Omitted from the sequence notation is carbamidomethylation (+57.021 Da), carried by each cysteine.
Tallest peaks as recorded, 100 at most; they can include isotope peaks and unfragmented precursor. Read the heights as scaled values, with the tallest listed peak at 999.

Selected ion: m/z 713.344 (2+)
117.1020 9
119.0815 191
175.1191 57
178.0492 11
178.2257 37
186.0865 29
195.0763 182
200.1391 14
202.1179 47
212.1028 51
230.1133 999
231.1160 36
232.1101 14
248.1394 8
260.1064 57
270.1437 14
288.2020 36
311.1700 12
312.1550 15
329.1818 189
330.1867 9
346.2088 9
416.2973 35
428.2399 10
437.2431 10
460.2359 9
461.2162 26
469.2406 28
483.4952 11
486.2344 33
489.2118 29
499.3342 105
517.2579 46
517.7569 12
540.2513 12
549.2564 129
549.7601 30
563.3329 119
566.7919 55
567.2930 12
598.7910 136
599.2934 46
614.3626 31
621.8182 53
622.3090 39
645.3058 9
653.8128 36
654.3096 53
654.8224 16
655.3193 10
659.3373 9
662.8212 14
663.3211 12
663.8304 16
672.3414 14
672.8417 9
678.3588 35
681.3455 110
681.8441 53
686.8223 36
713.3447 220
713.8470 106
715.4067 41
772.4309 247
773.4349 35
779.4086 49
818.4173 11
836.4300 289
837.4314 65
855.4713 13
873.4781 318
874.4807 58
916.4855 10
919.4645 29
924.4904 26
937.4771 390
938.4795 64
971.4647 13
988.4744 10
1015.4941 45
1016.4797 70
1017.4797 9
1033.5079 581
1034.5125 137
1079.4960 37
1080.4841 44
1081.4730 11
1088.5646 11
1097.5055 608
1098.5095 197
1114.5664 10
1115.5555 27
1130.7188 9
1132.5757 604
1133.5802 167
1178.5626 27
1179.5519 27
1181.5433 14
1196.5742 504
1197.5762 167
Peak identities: 175.1191 (y1 +R), 288.2020 (y2 +L), 416.2973 (y3 +K), 563.3329 (y4 +M(+15.99)), 678.3588 (y5 +D), 779.4086 (y6 +T), 836.4300 (y7 +G), 937.4771 (y8 +T), 469.2406 (y8++), 1097.5055 (y9 +C), 549.2564 (y9++), 1196.5742 (y10 +V), 598.7910 (y10++), 662.8212 (y11++ +Q), 230.1133 (b2 +TQ), 329.1818 (b3 +V), 489.2118 (b4 +C), 499.3342 (y4-CH4SO), 614.3626 (y5-CH4SO), 715.4067 (y6-CH4SO), 772.4309 (y7-CH4SO), 818.4173 (y7-H2O), 873.4781 (y8-CH4SO), 919.4645 (y8-H2O), 437.2431 (y8-CH4SO++), 460.2359 (y8-H2O++), 1033.5079 (y9-CH4SO), 1079.4960 (y9-H2O), 1080.4841 (y9-NH3), 517.2579 (y9-CH4SO++), 540.2513 (y9-H2O++), 1132.5757 (y10-CH4SO), 1178.5626 (y10-H2O), 566.7919 (y10-CH4SO++), 653.8128 (y11-H2O++), 654.3096 (y11-NH3++), 212.1028 (b2-H2O), 311.1700 (b3-H2O), 312.1550 (b3-NH3), 202.1179 (a2), 461.2162 (a4), 681.3455 (p-CH4SO++), 713.3447 (p++), 232.1101 (VC-CO internal), 260.1064 (VC internal), 231.1160 (b2 isotope), 330.1867 (b3 isotope), 517.7569 (y9-CH4SO++ isotope), 549.7601 (y9++ isotope), 567.2930 (y10-CH4SO++ isotope), 599.2934 (y10++ isotope), 663.3211 (y11++ isotope), 681.8441 (p-CH4SO++ isotope), 713.8470 (p++ isotope), 773.4349 (y7-CH4SO isotope), 837.4314 (y7 isotope), 874.4807 (y8-CH4SO isotope), 938.4795 (y8 isotope), 1034.5125 (y9-CH4SO isotope), 1098.5095 (y9 isotope), 1133.5802 (y10-CH4SO isotope), 1197.5762 (y10 isotope)
Top candidate: TQVCTGTDM(+15.99)KLR
Confidence in the match: 99%
Other possibilities: -
Modifications: oxidation on M9
Bonds covered: 11 of 11
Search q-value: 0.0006
From protein: Receptor tyrosine-protein kinase erbB-2 (ERBB2, P04626)
Residues: 23-34
Species: Homo sapiens
Neutral mass: 1424.673 Da
Termini: one end was not made by the enzyme

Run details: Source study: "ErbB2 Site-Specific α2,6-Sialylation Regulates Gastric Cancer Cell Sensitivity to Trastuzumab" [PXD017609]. The sample comes from Homo sapiens. Sample conditions: material: ErbB2 immunoprecipitate, gel band. The proteins had been digested by trypsin. The instrument was Orbitrap Fusion, and the fragmentation method was HCD.